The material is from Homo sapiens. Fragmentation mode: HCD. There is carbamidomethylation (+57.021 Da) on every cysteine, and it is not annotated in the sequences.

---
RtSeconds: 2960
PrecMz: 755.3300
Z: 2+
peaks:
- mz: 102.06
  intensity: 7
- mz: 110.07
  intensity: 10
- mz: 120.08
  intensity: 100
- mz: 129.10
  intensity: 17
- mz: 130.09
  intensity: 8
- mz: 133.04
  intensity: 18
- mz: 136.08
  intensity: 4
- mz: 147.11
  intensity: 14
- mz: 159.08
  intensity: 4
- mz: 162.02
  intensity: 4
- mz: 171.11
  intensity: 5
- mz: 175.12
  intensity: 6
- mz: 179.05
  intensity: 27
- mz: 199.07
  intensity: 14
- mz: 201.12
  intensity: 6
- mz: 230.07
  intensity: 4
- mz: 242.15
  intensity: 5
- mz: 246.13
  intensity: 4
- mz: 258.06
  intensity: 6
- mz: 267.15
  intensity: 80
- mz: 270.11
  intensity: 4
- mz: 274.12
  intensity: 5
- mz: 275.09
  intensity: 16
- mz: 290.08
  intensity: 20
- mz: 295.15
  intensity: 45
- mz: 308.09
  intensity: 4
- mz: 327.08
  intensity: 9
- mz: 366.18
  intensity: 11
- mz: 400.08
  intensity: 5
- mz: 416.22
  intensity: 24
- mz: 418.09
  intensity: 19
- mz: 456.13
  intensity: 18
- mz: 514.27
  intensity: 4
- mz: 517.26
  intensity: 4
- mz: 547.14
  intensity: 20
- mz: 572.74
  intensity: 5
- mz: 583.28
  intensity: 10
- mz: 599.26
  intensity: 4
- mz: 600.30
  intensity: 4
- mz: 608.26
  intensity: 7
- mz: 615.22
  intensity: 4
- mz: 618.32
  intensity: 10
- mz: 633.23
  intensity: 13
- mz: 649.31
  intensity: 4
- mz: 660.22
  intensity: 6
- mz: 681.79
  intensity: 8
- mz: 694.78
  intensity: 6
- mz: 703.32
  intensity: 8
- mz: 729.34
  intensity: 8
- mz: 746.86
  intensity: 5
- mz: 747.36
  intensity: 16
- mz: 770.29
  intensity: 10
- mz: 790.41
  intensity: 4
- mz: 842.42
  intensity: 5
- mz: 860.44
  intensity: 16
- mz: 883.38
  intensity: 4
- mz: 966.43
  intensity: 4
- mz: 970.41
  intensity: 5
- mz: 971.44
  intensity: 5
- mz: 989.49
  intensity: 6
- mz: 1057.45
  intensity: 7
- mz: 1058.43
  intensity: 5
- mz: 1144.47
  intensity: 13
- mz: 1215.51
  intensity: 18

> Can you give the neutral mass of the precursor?
Result 1508.645 Da; calc: (m/z − 1.00728) × 2.

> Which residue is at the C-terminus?
It is cysteine (C).

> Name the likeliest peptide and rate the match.
FFASSSLHHTSEC (firm)

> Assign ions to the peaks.
120.08 imm. F, 267.15 a2, 295.15 b2, 179.05 y1, 290.08 y2-H2O, 133.04 imm. C(cam), 1215.51 y11, 1144.47 y10, 633.23 y5, 366.18 b3, 110.07 imm. H, 770.29 y6, 681.79 y12++, 608.26 y11++, 1057.45 y9, 102.06 imm. E, 201.12 int. SL, 970.41 y8, 572.74 y10++, 615.22 y5-H2O, 883.38 y7, 599.26 y11-H2O++, 308.09 y2, 159.08 int. AS

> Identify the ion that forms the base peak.
m/z 120.08 represents imm. F, namely the immonium ion of phenylalanine.

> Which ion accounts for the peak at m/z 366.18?
The signal at m/z 366.18 is annotated b3: the first 3 residues (FFA), charge 1+.

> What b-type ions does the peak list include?
b2 and b3.

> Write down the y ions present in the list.
y1, y2, y5, y6, y7, y8, y9, y10, y11 and y12.